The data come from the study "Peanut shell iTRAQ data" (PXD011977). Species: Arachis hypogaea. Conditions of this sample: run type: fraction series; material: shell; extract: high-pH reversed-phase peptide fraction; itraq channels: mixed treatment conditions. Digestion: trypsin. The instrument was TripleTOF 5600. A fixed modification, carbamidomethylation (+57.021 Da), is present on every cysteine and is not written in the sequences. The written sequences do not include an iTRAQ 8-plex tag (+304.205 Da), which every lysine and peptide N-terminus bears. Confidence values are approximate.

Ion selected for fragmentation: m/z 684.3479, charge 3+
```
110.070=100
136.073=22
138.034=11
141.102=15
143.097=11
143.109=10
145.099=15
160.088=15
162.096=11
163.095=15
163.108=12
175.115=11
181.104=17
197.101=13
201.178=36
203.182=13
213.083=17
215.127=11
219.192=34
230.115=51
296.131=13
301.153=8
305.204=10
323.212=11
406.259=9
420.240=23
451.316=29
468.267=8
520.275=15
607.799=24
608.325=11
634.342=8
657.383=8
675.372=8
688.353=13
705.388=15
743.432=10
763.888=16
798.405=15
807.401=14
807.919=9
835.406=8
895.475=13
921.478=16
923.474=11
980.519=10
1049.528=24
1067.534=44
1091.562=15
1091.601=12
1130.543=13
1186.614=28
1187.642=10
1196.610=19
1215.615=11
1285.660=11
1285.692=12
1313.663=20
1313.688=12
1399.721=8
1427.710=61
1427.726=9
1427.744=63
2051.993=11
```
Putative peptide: DREFAGSFVNVSHAPN
Chance of being right: 99%
PTMs: only the fixed ones | Chemical formula: C83[13C]7H135N26[15N]O28 | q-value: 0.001 | Specificity: one end was not made by the enzyme | Stretches of unproven order: R2-E3, F4-A5, P15-N16
Annotated peaks: 230.115 y2; 301.153 y3; 420.240 b1; 705.388 b3; 923.474 b5; 980.519 b6; 1067.534 b7; 607.799 b8(2+); 1313.688 b9; 1427.726 b10; 763.888 b11(2+); 807.401 b12(2+); 213.083 y2-NH3; 688.353 b3-NH3; 1049.528 b7-H2O; 1196.610 b8-H2O; 798.405 b12-H2O(2+); 1285.692 a9; 1399.721 a10; 110.070 Imm-H